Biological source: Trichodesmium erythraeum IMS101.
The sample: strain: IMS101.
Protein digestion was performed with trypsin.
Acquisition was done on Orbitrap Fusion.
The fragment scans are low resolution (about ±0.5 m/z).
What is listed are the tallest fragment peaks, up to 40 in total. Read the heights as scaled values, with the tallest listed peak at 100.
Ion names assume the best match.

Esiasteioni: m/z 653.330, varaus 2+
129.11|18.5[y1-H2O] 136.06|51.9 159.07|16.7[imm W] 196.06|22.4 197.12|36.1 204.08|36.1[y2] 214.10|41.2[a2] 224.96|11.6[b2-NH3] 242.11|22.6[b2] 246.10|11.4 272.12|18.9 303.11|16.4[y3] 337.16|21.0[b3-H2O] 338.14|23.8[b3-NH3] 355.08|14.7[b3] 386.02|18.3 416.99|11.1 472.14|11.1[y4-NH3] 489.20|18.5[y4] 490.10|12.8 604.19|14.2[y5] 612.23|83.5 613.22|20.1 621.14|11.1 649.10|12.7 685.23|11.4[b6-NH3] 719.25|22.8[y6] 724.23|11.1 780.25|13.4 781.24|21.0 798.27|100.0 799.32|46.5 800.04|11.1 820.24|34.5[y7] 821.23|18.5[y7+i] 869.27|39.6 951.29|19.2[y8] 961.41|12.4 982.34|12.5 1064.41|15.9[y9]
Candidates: {"QILMTDDWVGK": "almost certain, 99%"}
Modified residues: none; Elemental formula: C58H92N14O18S; Calculated monoisotopic mass: 1304.6435 Da; Backbone bonds with an ion: 8 of 10; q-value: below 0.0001; From protein: HesA (hesA, Q9KJL3); Taxon: Trichodesmium erythraeum; Observed mass: 1304.645 Da